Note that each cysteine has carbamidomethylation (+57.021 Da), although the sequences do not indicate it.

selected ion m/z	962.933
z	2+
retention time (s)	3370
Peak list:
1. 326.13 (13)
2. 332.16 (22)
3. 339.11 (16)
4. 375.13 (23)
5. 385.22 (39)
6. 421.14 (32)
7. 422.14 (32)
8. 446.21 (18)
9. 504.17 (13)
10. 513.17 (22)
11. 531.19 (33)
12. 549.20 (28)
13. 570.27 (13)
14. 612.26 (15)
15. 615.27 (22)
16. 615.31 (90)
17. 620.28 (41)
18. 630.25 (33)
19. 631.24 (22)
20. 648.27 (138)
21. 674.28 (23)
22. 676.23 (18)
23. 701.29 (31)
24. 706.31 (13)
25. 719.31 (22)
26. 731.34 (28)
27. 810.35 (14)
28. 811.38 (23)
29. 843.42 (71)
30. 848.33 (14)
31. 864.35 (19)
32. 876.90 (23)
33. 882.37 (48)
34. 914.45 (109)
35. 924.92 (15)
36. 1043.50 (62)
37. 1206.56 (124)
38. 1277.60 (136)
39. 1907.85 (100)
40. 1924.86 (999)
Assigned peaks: {"p": 1924.86, "b6": 648.27, "y11": 1277.60, "y10": 1206.56, "y8": 914.45, "y5": 615.31, "y7": 843.42, "y9": 1043.50, "b8": 882.37, "y3": 385.22, "b5-H2O": 531.19, "b6-H2O": 630.25, "b7-H2O": 701.29, "b5": 549.20, "b6-NH3": 631.24, "b8-H2O": 864.35}
Putative IDs:
1. SSMDQVAYEALDTETHK: almost certain
Formula: C80H125N21O32S; Monoisotopic mass: 1923.8520 Da; Cleavages seen: 8 of 16; Organism: Flavobacterium johnsoniae

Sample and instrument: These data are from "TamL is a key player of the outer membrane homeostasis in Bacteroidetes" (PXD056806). Source species: Flavobacterium johnsoniae. The sample: medium: CYE medium. The peptides result from digestion with trypsin. The experiment used timsTOF Pro as its mass spectrometer.